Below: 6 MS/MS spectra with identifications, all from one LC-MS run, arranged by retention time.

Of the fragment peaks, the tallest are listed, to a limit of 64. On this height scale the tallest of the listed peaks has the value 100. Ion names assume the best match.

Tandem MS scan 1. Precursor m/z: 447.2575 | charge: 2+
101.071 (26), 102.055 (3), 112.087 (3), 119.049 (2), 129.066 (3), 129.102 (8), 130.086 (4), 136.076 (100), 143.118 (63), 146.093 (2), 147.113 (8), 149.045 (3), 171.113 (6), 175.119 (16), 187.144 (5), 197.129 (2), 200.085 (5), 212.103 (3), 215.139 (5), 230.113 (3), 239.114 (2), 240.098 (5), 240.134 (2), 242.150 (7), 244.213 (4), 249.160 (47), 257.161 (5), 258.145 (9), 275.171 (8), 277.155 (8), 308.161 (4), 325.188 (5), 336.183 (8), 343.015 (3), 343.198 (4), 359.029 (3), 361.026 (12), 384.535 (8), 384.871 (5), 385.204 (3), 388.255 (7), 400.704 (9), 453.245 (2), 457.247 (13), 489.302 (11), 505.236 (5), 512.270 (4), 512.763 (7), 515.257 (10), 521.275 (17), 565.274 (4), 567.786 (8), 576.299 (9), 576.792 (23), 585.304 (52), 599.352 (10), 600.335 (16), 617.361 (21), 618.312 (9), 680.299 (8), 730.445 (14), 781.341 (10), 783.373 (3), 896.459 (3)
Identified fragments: y1 +K = 147.113, y2 +Q = 275.171, y3 +L = 388.255, y4 +T = 489.302, y5 +Q = 617.361, y6 +L = 730.445, b2 +YL = 277.155, y1-H2O = 129.102, y1-NH3 = 130.086, y2-H2O = 257.161, y2-NH3 = 258.145, y5-H2O = 599.352, y5-NH3 = 600.335, a2 = 249.160, int LQT-H2O = 325.188, int LQT = 343.198, immonium Q = 101.071, immonium Y = 136.076
Sequences that fit:
#1 YLQTLQK [confident, 99%]

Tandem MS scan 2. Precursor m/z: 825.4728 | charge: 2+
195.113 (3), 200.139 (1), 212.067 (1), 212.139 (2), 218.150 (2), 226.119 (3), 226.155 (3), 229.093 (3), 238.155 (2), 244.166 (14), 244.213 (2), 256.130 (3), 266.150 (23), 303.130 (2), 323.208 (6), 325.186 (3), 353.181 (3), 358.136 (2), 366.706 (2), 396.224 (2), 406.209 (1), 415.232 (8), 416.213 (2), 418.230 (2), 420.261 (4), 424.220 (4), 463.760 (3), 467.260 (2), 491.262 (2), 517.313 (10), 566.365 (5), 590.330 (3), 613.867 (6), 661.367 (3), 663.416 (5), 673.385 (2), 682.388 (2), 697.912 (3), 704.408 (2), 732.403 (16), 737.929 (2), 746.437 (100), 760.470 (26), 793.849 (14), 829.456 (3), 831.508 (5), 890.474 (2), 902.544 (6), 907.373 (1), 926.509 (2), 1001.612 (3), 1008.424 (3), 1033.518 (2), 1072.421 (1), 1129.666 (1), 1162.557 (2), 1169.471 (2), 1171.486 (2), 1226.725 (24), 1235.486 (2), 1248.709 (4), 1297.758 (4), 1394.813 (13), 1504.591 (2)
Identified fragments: y2 +PK = 244.166, y5 +PPK = 566.365, y6 +P = 663.416, y7 +P = 760.470, y8 +A = 831.508, y9 +A = 902.544, y10 +V = 1001.612, y11 +Q = 1129.666, y12 +P = 1226.725, y12²⁺ = 613.867, y13 +A = 1297.758, y14 +P = 1394.813, y14²⁺ = 697.912, y15²⁺ +P = 746.437, b3 +SAP = 256.130, b4 +P = 353.181, b5 +A = 424.220, b10 = 890.474, y2-H2O = 226.155, y15-NH3²⁺ = 737.929, b5-H2O = 406.209, a4 = 325.186, a5 = 396.224, int PP = 195.113, int PQ = 226.119, int APP = 266.150, int PPK = 323.208, int PPPK = 420.261, int PQVAA = 467.260, int PPAPQ = 491.262, int PPPPK = 517.313, int PPAPQV = 590.330
Sequences that fit:
#1 SAPPAPQVAAPPPPKPK [confident, 99%]

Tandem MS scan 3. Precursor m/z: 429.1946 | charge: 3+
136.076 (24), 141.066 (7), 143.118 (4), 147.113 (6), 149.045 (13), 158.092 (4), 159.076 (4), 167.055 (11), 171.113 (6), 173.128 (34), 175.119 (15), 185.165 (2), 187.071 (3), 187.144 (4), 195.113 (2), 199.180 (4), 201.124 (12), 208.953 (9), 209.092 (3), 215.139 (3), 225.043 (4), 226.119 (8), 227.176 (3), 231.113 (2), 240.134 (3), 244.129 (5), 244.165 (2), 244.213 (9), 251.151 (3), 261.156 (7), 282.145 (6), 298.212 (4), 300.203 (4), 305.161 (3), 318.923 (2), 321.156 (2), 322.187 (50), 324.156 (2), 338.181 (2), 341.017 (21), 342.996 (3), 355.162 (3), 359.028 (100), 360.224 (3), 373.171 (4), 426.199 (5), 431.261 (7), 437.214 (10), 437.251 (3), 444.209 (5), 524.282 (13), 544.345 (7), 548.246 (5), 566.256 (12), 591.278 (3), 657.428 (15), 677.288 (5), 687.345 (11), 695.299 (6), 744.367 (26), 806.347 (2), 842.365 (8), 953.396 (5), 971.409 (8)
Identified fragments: y1 +R = 175.119, y2 +F = 322.187, y3 +D = 437.214, y4 +E = 566.256, y5 +E = 695.299, y6 +F = 842.365, y7 +E = 971.409, b2 +AD = 187.071, b4 +KE = 444.209, b5 +F = 591.278, y1-NH3 = 158.092, y2-NH3 = 305.161, y4-H2O = 548.246, y5-H2O = 677.288, y7-H2O = 953.396, b4-H2O = 426.199, a2 = 159.076, int DKE-H2O = 355.162, int DKE = 373.171
Sequences that fit:
#1 ADKEFEEDFR [confident, 99%]
Further peaks fit a co-eluting peptide: TVIIAVNK (2+, m/z 429.28): y1 = 147.113, b2 = 201.124, y2 = 261.156, y3 = 360.224, y4 = 431.261, y5 = 544.345, y6 = 657.428

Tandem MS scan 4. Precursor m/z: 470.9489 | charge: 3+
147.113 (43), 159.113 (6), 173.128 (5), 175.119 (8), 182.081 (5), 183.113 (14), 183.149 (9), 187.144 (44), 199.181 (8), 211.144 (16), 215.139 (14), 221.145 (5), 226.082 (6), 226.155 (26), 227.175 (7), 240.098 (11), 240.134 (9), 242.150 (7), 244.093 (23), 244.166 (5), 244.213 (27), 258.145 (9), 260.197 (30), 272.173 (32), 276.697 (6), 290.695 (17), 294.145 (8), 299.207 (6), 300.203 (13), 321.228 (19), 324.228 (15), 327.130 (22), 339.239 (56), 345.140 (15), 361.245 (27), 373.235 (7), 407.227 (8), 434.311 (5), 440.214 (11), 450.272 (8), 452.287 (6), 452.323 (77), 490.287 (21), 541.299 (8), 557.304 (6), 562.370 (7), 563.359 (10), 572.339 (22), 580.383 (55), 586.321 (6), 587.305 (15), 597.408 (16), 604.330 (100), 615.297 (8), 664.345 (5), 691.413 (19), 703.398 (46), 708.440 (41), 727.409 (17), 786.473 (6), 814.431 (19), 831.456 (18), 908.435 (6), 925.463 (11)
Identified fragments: y1 +K = 147.113, y2 +I = 260.197, y3 +T = 361.245, y4 +E = 490.287, y5 +N = 604.330, y6 +V = 703.398, y7 +Q = 831.456, b2 +KP = 226.155, b3 +L = 339.239, b4 +L = 452.323, b5 +Q = 580.383, b5²⁺ = 290.695, b6 +Q = 708.440, y5-H2O = 586.321, y5-NH3 = 587.305, y7-NH3 = 814.431, y7-H2O²⁺ = 407.227, b3-H2O = 321.228, b4-H2O = 434.311, b5-H2O = 562.370, b5-NH3 = 563.359, b6-NH3 = 691.413, int PL-CO = 183.149, int TI-CO = 187.144, int LL-CO = 199.181, int PL = 211.144, int TI = 215.139, int NE-H2O = 226.082, int LL = 227.175, int LQ = 242.150, int NE = 244.093, int PLL = 324.228, int NET-H2O = 327.130, int NET = 345.140, int PLLQ = 452.287
Sequences that fit:
#1 KPLLQQVNETIK [confident, 99%]

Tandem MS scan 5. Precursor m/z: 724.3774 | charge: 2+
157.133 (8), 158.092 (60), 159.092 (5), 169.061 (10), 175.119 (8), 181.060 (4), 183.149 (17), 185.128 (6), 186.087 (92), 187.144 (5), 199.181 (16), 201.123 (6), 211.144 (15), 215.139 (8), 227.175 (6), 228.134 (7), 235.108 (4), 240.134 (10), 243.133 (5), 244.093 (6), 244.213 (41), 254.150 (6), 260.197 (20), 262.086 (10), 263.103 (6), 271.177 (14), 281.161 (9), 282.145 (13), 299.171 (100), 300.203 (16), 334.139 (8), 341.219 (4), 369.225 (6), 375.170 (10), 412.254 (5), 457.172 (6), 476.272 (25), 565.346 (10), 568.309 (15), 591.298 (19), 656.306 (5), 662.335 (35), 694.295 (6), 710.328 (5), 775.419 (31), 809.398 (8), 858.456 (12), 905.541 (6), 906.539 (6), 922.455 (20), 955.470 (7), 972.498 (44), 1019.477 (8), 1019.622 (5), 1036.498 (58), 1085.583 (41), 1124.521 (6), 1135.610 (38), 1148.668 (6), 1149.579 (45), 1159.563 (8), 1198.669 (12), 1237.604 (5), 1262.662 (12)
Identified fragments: y2 +LK = 260.197, y4 +SE = 476.272, y5 +D = 591.298, y6 +A = 662.335, y7 +L = 775.419, y8 +M(+15.99) = 922.455, y9 +N = 1036.498, y10 +L = 1149.579, y11 +L = 1262.662, b2 +NA = 186.087, b3 +L = 299.171, b4 +L = 412.254, y8-CH4SO = 858.456, y9-CH4SO = 972.498, y9-NH3 = 1019.477, y10-CH4SO = 1085.583, y11-CH4SO = 1198.669, b2-NH3 = 169.061, b3-H2O = 281.161, b3-NH3 = 282.145, b6-NH3 = 656.306, a2 = 158.092, a3 = 271.177, int AL-CO = 157.133, int AL = 185.128, int LL-CO = 199.181, int EL-CO = 215.139, int LL = 227.175, int LN = 228.134, int EL = 243.133, int NM(+15.99) = 262.086, int LLN = 341.219, int LNM(+15.99) = 375.170
Sequences that fit:
#1 NALLNM(+15.99)LADSELK [confident, 99%]

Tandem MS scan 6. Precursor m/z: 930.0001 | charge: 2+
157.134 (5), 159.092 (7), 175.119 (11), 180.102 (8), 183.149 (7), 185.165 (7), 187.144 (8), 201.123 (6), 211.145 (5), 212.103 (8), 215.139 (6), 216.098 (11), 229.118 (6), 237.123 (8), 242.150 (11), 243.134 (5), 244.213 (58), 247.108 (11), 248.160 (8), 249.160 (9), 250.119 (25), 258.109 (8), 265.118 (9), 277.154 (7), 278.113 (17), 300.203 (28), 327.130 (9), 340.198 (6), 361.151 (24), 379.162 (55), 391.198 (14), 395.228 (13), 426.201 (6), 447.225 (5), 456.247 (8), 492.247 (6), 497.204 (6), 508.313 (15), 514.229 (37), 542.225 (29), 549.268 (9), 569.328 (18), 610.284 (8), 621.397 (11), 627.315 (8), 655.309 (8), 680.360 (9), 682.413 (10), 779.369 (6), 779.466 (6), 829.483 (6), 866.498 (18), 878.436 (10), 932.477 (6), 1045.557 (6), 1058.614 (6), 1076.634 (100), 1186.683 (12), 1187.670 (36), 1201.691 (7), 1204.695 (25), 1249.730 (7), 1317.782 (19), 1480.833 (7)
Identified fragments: y2 +TK = 248.160, y3 +F = 395.228, y4 +L = 508.313, y5 +L = 621.397, y7 +SA = 779.466, y8 +S = 866.498, y10 +PI = 1076.634, y11 +Q = 1204.695, y12 +I = 1317.782, y13 +Y = 1480.833, b2 +YT = 265.118, b3 +N = 379.162, b4 +Y = 542.225, b5 +I = 655.309, y11-H2O = 1186.683, y11-NH3 = 1187.670, b2-H2O = 247.108, b3-H2O = 361.151, a2 = 237.123, a4 = 514.229, a5 = 627.315, int PI-CO = 183.149, int IS = 201.123, int PI = 211.145, int TN = 216.098, int IQ = 242.150, int YI-CO = 249.160, int NY-CO = 250.119, int YI = 277.154, int NY = 278.113, int NYI = 391.198, int PISSA = 456.247, int TNYI = 492.247, int PISSAL = 569.328
Sequences that fit:
#1 YTNYIQPISSALLFTK [confident, 99%]

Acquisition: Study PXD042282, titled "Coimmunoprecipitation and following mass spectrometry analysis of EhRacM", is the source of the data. Organism(s): Entamoeba histolytica HM-1:IMSS. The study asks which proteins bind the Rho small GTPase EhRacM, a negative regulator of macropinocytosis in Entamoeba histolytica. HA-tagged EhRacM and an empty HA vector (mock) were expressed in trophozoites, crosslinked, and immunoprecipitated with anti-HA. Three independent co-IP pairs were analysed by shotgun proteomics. Experimental condition: strain: HM-1:IMSS; material: trophozoites; genotype: empty vector (pEhEx-HA mock); treatment: DSP crosslinking; medium: BIS medium; extract: anti-HA co-immunoprecipitation eluate. The digesting enzyme was trypsin. Mass spectrometer used: Orbitrap Fusion Lumos.